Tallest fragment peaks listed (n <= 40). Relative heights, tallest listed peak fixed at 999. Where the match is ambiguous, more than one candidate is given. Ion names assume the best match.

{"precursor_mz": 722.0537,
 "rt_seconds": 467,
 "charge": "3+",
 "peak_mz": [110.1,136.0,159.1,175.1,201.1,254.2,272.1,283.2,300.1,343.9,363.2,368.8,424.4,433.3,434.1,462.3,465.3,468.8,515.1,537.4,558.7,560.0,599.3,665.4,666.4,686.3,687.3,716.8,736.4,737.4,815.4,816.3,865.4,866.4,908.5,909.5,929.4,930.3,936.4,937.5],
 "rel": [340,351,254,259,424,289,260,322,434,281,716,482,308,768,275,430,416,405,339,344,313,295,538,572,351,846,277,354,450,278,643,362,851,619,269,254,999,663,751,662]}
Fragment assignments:
- 110.1: Imm-H
- 175.1: y1
- 300.1: y5 2+
- 343.9: y6 2+
- 363.2: y3
- 368.8: b7 2+
- 433.3: b8 2+
- 462.3: y4
- 465.3: y8 2+
- 468.8: b9 2+
- 537.4: b5
- 558.7: y10 2+
- 560.0: b11-H2O 2+
- 599.3: y5
- 665.4: b6
- 686.3: y6
- 687.3: y6 iso1
- 736.4: b7
- 737.4: b7 iso1
- 815.4: y7
- 816.3: y7 iso1
- 865.4: b8
- 908.5: a9
- 929.4: y8
- 930.3: y8 iso1
- 936.4: b9
Best hit: LRGPLQAEALSVNESHVTSR
Probability correct: 99%
Other candidates: -
Formula: C91H154N30O31
Precursor error: -0.2 ppm
Matched intensity: 72%
Backbone bonds with an ion: 13 of 19
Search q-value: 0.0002

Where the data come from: Digested with trypsin. MS used: Orbitrap Fusion Lumos. Fragments were measured at unit resolution, so match them within 0.5 m/z.